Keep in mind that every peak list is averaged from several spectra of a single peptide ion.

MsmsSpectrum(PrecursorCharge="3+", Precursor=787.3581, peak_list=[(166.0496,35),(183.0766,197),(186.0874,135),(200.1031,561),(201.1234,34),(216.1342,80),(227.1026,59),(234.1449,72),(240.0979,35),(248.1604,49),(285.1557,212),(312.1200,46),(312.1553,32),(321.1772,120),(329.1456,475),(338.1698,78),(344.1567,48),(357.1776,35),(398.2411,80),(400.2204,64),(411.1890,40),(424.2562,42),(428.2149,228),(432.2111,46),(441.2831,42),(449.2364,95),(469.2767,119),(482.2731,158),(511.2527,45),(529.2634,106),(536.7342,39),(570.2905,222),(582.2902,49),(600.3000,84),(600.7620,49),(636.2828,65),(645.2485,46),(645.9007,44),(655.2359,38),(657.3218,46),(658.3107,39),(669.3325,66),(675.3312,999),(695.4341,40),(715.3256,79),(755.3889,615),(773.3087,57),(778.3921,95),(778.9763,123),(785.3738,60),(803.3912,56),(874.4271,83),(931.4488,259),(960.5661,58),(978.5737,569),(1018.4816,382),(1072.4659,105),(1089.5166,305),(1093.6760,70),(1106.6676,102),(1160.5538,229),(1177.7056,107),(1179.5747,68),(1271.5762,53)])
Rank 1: AQEVTADN[Deamidated]NQQAASGAQPEQSKS (prob. 55%); AQEVTADNN[Deamidated]QQAASGAQPEQSKS (prob. 45%)
The fragments leave the site open.
Protein's organism: Escherichia coli
Ion assignments for the leading candidate: b2-17 = 183.08; b2 = 200.10; internal-VT = 201.12; y2-18 = 216.13; internal-PE = 227.10; y2 = 234.14; b3-17 = 312.12; y3 = 321.18; b3 = 329.15; y6^2+ = 338.17; internal-SGAQ = 344.16; internal-QEV = 357.18; a4 = 400.22; b4-17 = 411.19; b4 = 428.21; y4-17 = 432.21; y4 = 449.24; b5-18 = 511.25; b5 = 529.26; internal-PEQSK = 570.29; b6-18 = 582.29; b6 = 600.30; y6-18 = 657.32; y6-17 = 658.31; y6 = 675.33; b7 = 715.33; y7-18 = 785.37; y7 = 803.39; y8 = 874.43; y9 = 931.45; y10 = 1018.48; y11 = 1089.52; y12 = 1160.55

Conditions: Taxonomy: Escherichia coli. Spectra were acquired by HCD fragmentation.